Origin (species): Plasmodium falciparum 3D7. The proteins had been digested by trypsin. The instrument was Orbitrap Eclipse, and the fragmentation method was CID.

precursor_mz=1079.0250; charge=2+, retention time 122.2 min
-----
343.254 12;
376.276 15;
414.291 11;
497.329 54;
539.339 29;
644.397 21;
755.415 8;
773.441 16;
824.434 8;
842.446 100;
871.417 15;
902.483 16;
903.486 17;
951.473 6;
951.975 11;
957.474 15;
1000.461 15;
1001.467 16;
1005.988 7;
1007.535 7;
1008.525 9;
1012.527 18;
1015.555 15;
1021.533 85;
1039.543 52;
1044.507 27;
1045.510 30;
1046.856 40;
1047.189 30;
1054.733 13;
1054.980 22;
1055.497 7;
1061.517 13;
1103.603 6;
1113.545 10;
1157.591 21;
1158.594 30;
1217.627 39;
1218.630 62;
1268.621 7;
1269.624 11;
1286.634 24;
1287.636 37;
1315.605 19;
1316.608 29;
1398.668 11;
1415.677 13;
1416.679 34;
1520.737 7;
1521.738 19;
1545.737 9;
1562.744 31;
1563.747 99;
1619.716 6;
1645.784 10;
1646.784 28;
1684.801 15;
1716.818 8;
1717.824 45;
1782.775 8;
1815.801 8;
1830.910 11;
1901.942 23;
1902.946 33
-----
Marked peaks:
343.254 b1
376.276 y1
414.291 b2
497.329 b3-H3PO4
539.339 y2
644.397 b4-H3PO4
755.415 y4
773.441 b5-H3PO4
824.434 y5-H2O
842.446 y5
871.417 b5
902.483 b6-H3PO4
903.486 b6-H3PO4 isotope
957.474 y6
1000.461 b6
1001.467 b6 isotope
1044.507 y7
1045.510 y7 isotope
1113.545 b7
1157.591 y8
1158.594 y8 isotope
1217.627 b9-H3PO4
1268.621 y9-H2O
1286.634 y9
1287.636 y9 isotope
1315.605 b9
1316.608 b9 isotope
1415.677 y10
1520.737 b12-H3PO4
1562.744 y11
1645.784 y12-H3PO4
1716.818 y13-H3PO4
Likeliest peptide: (tmt)-IAT(ph)FEELSDSSEYK(tmt)
Match confidence: high
Mods: a TMT 6/10/11-plex tag on the N-terminus, phosphorylation on T3 and a TMT 6/10/11-plex tag on K14; Chemical formula: C87[13C]8H148N17[15N]2O35P; Calculated monoisotopic mass: 2156.0332 Da; Species: Plasmodium falciparum; Precursor neutral mass: 2156.035 Da; Residues the ladder does not order: S11-E12